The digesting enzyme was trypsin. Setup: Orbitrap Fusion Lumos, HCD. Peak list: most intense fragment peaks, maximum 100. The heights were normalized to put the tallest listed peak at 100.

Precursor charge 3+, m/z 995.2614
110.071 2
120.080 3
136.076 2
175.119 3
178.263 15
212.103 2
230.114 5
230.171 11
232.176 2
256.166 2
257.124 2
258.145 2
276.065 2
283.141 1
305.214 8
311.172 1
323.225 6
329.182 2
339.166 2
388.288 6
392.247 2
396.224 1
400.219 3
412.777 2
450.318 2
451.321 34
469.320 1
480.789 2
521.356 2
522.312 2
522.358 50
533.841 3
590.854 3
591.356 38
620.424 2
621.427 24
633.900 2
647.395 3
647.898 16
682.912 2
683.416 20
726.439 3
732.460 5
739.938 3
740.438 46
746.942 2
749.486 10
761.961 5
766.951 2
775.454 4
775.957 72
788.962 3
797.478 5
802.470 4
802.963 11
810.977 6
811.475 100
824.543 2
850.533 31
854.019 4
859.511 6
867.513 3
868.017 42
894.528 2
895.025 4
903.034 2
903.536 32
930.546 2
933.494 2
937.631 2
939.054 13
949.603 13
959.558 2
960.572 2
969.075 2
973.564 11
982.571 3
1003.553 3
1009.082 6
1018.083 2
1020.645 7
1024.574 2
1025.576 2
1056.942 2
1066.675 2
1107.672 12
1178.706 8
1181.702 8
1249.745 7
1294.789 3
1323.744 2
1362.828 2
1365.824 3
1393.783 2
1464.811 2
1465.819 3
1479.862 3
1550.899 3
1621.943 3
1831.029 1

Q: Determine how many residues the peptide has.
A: It has 21 residues.

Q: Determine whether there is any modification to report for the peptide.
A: Yes, this peptide carries a TMTpro tag on the N-terminus, a TMTpro tag on K2 and a TMTpro tag on K21.

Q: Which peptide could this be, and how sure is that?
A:
1. [TMTpro]-SK[TMTpro]LEDIANAALAASAVTQVAK[TMTpro] (prob. 99%)

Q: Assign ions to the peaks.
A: int(TQ-H2O) = 212.103, int(TQ) = 230.114, int(AAL) = 256.166, int(ANA) = 257.124, int(SAV) = 258.145, whole tag = 305.214, int(VTQ-H2O) = 311.172, int(VTQ) = 329.182, b1 = 392.247, int(AVTQ) = 400.219, b2 2+ = 412.777, y1 = 451.321, b3 2+ = 469.320, y2 = 522.358, b4 2+ = 533.841, b5 2+ = 591.356, y3 = 621.427, b6 2+ = 647.898, b7 2+ = 683.416, y4-NH3 = 732.460, b8 2+ = 740.438, y4 = 749.486, b9-H2O 2+ = 766.951, b9 2+ = 775.957, b10-H2O 2+ = 802.470, b10-NH3 2+ = 802.963, b10 2+ = 811.475, b2 = 824.543, y5 = 850.533, b11-NH3 2+ = 859.511, b11 2+ = 868.017, b12-H2O 2+ = 894.528, b12-NH3 2+ = 895.025, b12 2+ = 903.536, b13-NH3 2+ = 930.546, b3 = 937.631, b13 2+ = 939.054, y6 = 949.603, y17 2+ = 959.558, b14-H2O 2+ = 973.564, b14 2+ = 982.571, b15-H2O 2+ = 1009.082, b15 2+ = 1018.083, y7 = 1020.645, b4 = 1066.675, y8 = 1107.672, y9 = 1178.706, b5 = 1181.702, y10 = 1249.745, b6 = 1294.789, y11 = 1362.828, b7 = 1365.824, b8 = 1479.862, b9 = 1550.899, b10 = 1621.943